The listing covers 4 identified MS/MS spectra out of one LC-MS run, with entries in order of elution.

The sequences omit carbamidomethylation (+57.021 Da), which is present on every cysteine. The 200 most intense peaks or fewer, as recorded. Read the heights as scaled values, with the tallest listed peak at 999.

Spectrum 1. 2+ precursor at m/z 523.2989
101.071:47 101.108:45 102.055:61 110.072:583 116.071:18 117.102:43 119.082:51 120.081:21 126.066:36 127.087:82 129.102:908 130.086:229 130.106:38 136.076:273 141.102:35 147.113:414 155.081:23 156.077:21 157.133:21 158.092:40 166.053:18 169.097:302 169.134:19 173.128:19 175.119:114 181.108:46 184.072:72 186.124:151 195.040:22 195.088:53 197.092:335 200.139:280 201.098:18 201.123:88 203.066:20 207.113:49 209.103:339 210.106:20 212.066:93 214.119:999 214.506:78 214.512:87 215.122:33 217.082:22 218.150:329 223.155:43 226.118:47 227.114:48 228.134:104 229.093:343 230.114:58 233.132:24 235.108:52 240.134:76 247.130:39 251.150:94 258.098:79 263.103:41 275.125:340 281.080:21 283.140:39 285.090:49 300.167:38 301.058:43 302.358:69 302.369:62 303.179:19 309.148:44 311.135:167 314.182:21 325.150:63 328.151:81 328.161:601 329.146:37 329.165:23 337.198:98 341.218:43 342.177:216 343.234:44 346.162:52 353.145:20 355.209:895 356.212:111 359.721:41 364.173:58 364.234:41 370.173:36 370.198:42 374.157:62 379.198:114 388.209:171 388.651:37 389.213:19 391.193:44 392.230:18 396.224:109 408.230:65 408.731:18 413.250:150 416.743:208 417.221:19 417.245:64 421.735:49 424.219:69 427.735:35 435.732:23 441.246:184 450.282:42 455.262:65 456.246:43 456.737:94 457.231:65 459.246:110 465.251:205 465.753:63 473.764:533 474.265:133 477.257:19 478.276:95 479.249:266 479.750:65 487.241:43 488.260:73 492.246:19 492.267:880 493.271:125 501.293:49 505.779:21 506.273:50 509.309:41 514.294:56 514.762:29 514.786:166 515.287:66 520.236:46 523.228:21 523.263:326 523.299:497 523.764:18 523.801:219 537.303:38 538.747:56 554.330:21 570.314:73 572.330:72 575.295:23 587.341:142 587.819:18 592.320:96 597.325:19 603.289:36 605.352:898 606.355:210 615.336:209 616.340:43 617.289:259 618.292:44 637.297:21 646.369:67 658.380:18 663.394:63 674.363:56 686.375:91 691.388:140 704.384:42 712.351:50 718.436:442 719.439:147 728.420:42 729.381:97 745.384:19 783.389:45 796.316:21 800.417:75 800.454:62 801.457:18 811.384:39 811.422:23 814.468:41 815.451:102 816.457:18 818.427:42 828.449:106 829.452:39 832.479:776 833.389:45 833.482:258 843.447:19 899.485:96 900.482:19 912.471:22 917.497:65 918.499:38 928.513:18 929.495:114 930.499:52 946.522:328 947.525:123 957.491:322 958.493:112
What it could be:
* VNNLLHHAK	99%
Mass error: +0.4 ppm
Matched intensity: 70%
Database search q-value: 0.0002
Peptide ends: one end was not made by the enzyme
Labelled peaks:
mz,ion
101.108,imm. K
110.072,imm. H
129.102,y1-H2O
130.086,y1-NH3
130.106,y1-H2O M+1
147.113,y1
181.108,HA-CO internal
186.124,a2
197.092,b2-NH3
200.139,y2-H2O
201.098,NN-CO internal
201.123,y2-NH3
209.103,HA internal
210.106,HA internal M+1
214.119,b2
215.122,b2 M+1
218.150,y2
223.155,LH-CO internal
228.134,NL internal
229.093,NN internal
247.130,HH-CO internal
251.150,LH internal
275.125,HH internal
300.167,a3
303.179,y5^2
311.135,b3-NH3
328.161,b3
329.165,b3 M+1
337.198,y3-H2O
341.218,NLL internal
342.177,NNL internal
346.162,HHA internal
355.209,y3
356.212,y3 M+1
359.721,y6^2
364.234,LLH internal
388.209,LHH internal
389.213,LHH internal M+1
408.230,y7-NH3^2
408.731,y7-NH3^2 M+1
413.250,a4
416.743,y7^2
417.245,y7^2 M+1
424.219,b4-NH3
441.246,b4
455.262,NNLL internal
459.246,LHHA internal
465.251,y8-NH3^2
465.753,y8-NH3^2 M+1
473.764,y8^2
474.265,y8^2 M+1
478.276,NLLH internal
492.267,y4
493.271,y4 M+1
501.293,LLHH internal
514.294,p-H2O^2
514.786,p-NH3^2
515.287,p-NH3^2 M+1
523.299,p^2
523.801,p^2 M+1
537.303,b5-NH3
554.330,b5
605.352,y5
606.355,y5 M+1
663.394,a6
674.363,b6-NH3
691.388,b6
718.436,y6
719.439,y6 M+1
800.454,a7
801.457,a7 M+1
811.422,b7-NH3
815.451,y7-NH3
816.457,y7-NH3 M+1
828.449,b7
829.452,b7 M+1
832.479,y7
833.482,y7 M+1
899.485,b8
900.482,b8 M+1
929.495,y8-NH3
930.499,y8-NH3 M+1
946.522,y8
947.525,y8 M+1

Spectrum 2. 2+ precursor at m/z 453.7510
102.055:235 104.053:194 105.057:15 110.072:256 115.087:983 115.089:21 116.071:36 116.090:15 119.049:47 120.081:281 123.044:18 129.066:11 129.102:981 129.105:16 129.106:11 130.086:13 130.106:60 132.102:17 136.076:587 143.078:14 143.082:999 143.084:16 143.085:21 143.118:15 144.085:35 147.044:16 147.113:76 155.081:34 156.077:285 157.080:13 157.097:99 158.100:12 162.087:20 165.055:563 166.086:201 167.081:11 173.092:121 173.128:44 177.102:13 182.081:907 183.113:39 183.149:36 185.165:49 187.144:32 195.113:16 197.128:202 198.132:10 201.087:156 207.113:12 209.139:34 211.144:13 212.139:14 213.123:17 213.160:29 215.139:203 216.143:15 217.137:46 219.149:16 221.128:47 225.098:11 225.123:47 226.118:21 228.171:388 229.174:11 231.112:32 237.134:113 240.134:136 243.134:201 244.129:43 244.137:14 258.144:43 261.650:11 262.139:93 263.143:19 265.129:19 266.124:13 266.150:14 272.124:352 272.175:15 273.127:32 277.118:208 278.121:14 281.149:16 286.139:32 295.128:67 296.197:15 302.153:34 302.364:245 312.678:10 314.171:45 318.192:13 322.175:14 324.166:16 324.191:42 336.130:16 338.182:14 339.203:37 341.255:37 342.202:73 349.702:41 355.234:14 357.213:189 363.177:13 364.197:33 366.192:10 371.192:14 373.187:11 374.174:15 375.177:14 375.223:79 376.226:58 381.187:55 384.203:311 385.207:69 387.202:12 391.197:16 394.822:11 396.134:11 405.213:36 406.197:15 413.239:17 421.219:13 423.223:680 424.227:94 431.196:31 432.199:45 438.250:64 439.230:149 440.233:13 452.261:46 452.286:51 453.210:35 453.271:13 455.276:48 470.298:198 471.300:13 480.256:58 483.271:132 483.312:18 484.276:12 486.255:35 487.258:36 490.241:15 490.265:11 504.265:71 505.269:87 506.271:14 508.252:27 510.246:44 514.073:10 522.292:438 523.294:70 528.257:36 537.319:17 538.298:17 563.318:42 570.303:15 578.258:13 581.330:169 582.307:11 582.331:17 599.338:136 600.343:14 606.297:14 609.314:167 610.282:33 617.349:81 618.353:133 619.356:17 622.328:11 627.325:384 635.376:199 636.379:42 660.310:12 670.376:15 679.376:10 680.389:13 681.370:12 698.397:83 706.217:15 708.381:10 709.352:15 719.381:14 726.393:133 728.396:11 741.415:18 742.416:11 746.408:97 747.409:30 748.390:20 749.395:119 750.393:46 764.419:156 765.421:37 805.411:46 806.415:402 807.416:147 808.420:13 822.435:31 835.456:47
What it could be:
* AAEIVKEF	99%
Mass error: +1.8 ppm
Matched intensity: 36%
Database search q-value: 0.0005
Organism: Legionella pneumophila
Peptide ends: one end was not made by the enzyme
Labelled peaks:
mz,ion
102.055,imm. E
115.087,a2
116.090,a2 M+1
120.081,imm. F
143.082,b2
166.086,y1
244.129,a3
261.650,y4^2
272.124,b3
273.127,b3 M+1
277.118,y2-H2O
278.121,y2-H2O M+1
295.128,y2
314.171,AEI internal
318.192,y5^2
324.191,EIV-H2O internal
339.203,VKE-H2O internal
341.255,IVK internal
342.202,EIV internal
357.213,VKE internal
405.213,y3-H2O
406.197,y3-NH3
413.239,AEIV internal
423.223,y3
424.227,y3 M+1
470.298,EIVK internal
471.300,EIVK internal M+1
505.269,y4-NH3
506.271,y4-NH3 M+1
522.292,y4
523.294,y4 M+1
618.353,y5-NH3
619.356,y5-NH3 M+1
635.376,y5
636.379,y5 M+1
741.415,b7
742.416,b7 M+1
746.408,y6-H2O
747.409,y6-H2O M+1
764.419,y6
765.421,y6 M+1
835.456,y7

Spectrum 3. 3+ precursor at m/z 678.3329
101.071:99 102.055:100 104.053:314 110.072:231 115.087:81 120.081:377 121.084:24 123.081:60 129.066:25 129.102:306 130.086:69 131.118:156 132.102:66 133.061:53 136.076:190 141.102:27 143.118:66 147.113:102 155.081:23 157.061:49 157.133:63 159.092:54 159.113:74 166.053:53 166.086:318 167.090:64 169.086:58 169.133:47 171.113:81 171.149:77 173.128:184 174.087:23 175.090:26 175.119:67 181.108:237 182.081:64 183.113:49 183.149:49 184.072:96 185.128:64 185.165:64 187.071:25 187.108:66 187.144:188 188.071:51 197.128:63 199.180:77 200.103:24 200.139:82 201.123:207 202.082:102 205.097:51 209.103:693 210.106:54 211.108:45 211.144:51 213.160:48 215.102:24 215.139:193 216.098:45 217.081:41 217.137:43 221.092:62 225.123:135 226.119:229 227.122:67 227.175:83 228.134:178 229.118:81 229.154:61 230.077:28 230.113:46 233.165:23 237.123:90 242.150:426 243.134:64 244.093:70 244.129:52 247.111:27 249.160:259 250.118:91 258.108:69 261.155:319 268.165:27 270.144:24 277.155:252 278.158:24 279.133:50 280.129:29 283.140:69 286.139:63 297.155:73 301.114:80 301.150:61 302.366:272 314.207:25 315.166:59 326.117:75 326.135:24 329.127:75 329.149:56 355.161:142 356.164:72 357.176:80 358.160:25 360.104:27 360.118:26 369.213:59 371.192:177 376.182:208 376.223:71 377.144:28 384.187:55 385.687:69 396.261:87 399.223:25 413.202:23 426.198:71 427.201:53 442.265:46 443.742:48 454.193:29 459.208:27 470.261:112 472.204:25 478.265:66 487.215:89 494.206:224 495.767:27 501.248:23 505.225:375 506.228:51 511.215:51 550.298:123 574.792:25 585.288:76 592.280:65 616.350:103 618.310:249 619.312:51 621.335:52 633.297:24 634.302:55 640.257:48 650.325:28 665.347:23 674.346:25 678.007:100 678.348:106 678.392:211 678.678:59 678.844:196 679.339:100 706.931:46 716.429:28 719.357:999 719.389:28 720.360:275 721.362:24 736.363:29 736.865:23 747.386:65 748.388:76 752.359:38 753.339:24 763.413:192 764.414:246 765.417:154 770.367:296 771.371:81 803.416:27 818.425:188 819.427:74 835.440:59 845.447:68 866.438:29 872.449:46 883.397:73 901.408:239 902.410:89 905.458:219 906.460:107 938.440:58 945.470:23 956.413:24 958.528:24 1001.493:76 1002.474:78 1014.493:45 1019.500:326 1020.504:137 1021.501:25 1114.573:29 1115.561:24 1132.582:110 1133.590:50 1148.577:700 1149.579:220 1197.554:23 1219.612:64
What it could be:
* LQEVDQGMINSVTIEDNK	99%
Mass error: -0.7 ppm
Matched intensity: 37%
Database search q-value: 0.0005
Organism: Legionella pneumophila
Peptide ends: one end was not made by the enzyme
Labelled peaks:
mz,ion
101.071,imm. Q
102.055,imm. E
104.053,imm. M
129.102,y1-H2O
130.086,y1-NH3
147.113,y1
225.123,b2-NH3
242.150,b2
244.129,y2-NH3
261.155,y2
283.140,NSV-H2O internal
297.155,INS-H2O internal
301.114,DQG internal
301.150,NSV internal
314.207,VTI internal
315.166,INS internal
357.176,QEV internal
358.160,IED internal
371.192,b3
376.182,y3
442.265,a4
459.208,TIED internal
470.261,b4
472.204,QEVD internal
487.215,y4-H2O
501.248,y9-H2O^2
505.225,y4
506.228,y4 M+1
585.288,b5
618.310,y5
619.312,y5 M+1
719.357,y6
720.360,y6 M+1
721.362,y6 M+2
752.359,b7-H2O
753.339,b7-NH3
770.367,b7
771.371,b7 M+1
818.425,y7
819.427,y7 M+1
883.397,b8-H2O
901.408,b8
902.410,b8 M+1
905.458,y8
906.460,y8 M+1
1001.493,y9-H2O
1002.474,y9-NH3
1014.493,b9
1019.500,y9
1020.504,y9 M+1
1021.501,y9 M+2
1114.573,y10-H2O
1115.561,y10-NH3
1132.582,y10
1133.590,y10 M+1
1197.554,b11-H2O

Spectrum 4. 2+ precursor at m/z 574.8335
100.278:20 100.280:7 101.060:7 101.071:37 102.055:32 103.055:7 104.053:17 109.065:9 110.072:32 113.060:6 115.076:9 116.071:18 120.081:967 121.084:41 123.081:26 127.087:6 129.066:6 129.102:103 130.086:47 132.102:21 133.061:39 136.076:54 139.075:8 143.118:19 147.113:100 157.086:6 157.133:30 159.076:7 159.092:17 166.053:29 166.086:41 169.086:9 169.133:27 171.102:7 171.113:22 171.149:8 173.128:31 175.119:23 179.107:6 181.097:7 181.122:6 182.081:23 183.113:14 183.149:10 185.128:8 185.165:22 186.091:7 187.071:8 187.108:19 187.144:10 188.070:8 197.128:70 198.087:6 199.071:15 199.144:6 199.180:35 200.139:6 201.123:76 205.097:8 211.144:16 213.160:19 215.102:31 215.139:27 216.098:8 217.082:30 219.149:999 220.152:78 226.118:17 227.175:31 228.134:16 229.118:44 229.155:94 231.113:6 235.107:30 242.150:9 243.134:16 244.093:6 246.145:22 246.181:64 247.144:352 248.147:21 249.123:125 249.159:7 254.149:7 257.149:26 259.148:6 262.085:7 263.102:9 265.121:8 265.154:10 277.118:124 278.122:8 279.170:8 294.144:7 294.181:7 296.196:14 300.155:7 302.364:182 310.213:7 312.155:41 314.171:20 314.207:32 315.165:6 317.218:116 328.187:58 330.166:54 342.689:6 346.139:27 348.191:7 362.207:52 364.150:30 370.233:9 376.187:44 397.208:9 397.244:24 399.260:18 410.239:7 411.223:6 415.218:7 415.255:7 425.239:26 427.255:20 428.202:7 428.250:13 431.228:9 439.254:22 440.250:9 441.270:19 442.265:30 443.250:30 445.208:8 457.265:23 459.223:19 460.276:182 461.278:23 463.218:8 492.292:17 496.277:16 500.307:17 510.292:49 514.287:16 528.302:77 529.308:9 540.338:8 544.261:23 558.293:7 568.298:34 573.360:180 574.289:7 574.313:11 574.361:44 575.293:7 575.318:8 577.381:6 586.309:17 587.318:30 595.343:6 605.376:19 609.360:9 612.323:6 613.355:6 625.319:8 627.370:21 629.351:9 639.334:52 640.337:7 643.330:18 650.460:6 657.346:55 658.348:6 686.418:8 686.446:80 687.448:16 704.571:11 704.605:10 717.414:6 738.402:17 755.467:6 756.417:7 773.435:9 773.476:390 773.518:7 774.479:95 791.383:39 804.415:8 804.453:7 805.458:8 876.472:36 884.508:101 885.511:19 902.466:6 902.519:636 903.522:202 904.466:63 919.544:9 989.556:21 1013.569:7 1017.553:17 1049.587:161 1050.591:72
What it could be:
* VFESLIE(me)AVK	90%
Mass error: +3.1 ppm
Matched intensity: 70%
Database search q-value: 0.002
Labelled peaks:
mz,ion
102.055,imm. E
120.081,imm. F
121.084,imm. F M+1
129.102,y1-H2O
130.086,y1-NH3
143.118,AV-CO internal
147.113,y1
171.113,AV internal
173.128,SL-CO internal
183.113,SL-H2O internal
187.108,E(me)A-CO internal
199.071,ES-H2O internal
199.180,LI-CO internal
201.123,SL internal
215.102,E(me)A internal
217.082,ES internal
219.149,a2
220.152,a2 M+1
227.175,LI internal
229.155,y2-NH3
246.181,y2
247.144,b2
248.147,b2 M+1
249.123,FE-CO internal
257.149,IE(me) internal
277.118,FE internal
278.122,FE internal M+1
296.196,SLI-H2O internal
312.155,ESL-H2O internal
314.171,E(me)AV internal
314.207,SLI internal
317.218,y3
328.187,IE(me)A internal
330.166,ESL internal
346.139,FES-H2O internal
348.191,a3
364.150,FES internal
370.233,LIE(me) internal
376.187,b3
427.255,IE(me)AV internal
441.270,LIE(me)A internal
442.265,y4-H2O
443.250,y4-NH3
445.208,b4-H2O
457.265,SLIE(me) internal
460.276,y4
461.278,y4 M+1
463.218,b4
558.293,b5-H2O
686.446,y6
687.448,y6 M+1
755.467,y7-H2O
773.476,y7
774.479,y7 M+1
884.508,y8-H2O
885.511,y8-H2O M+1
902.519,y8
903.522,y8 M+1
1049.587,y9
1050.591,y9 M+1

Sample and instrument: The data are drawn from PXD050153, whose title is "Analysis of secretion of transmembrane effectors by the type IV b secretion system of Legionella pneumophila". Taxonomy: Legionella pneumophila. The digestion used trypsin. Acquisition details: instrument Q Exactive, fragmentation HCD.